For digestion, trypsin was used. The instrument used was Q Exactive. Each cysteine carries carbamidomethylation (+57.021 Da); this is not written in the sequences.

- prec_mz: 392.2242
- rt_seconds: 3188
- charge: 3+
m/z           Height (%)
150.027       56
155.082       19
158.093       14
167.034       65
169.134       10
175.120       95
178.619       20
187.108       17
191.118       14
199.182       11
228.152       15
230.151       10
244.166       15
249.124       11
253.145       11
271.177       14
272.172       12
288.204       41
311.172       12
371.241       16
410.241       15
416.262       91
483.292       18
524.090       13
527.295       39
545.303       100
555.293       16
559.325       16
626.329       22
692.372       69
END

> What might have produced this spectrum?
TKGPVFEQLR
Certainty: 99%

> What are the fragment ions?
ion	m/z
internal-GP	155.082
y1-17	158.093
y1	175.120
b2	230.151
y2-17	271.177
y2	288.204
y3	416.262
b5	483.292
y4-18	527.295
y4	545.303
y5	692.372

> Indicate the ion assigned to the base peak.
The peak at m/z 545.303 is y4: the last 4 residues (EQLR), charge 1+.

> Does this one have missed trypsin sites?
The number of missed sites is 1: after K2.

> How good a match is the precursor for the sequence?
The error is +0.1 ppm, given a calculated m/z of 392.2241.